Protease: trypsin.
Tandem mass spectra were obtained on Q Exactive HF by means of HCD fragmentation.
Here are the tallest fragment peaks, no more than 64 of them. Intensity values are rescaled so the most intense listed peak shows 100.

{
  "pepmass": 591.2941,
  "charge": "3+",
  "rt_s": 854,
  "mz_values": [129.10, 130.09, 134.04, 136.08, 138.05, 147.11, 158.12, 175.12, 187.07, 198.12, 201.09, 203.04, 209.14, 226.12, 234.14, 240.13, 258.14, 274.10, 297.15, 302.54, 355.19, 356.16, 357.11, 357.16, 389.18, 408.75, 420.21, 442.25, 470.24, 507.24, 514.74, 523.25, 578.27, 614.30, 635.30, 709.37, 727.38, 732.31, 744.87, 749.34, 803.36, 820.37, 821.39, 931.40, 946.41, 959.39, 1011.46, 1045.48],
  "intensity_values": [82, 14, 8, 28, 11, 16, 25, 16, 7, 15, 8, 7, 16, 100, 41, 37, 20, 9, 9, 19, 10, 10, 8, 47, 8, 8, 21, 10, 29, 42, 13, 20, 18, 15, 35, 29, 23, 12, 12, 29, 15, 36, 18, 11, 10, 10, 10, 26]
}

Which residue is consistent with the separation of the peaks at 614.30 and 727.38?
The distance between the peaks is 113.08, which fits the residue mass of leucine or isoleucine (L/I), 113.08.

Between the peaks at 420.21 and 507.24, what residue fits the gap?
Taking the difference yields 87.03, in agreement with serine (S), residue mass 87.03.

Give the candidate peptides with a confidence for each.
{"EKPQMLPQANGASGESK": "99%"}

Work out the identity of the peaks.
129.10 = y1-H2O | 130.09 = y1-NH3 | 147.11 = y1 | 187.07 = internal-GE | 198.12 = internal-PQ-CO | 226.12 = internal-PQ | 234.14 = y2 | 240.13 = b2-H2O | 258.14 = b2 | 274.10 = internal-SGE | 297.15 = internal-PQA | 355.19 = b3 | 357.16 = internal-PQM | 420.21 = y4 | 470.24 = internal-PQML | 507.24 = y5 | 514.74 = y11-NH3^2 | 523.25 = y11^2 | 578.27 = y6 | 614.30 = b5 | 635.30 = y7 | 709.37 = b6-H2O | 727.38 = b6 | 732.31 = y8-NH3 | 749.34 = y8 | 803.36 = y9-NH3 | 820.37 = y9 | 931.40 = y10-NH3 | 1045.48 = y11

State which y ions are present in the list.
y1, y2, y4, y5, y6, y7, y8, y9 and y11.

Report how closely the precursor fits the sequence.
The theoretical value, m/z 591.2930, yields a relative error of +1.9 ppm.

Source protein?
M16 family peptidase, putative (BN1205_017120, A0A0F7UYU2), residues 1581 to 1597; number of other genes with the same peptide: 1.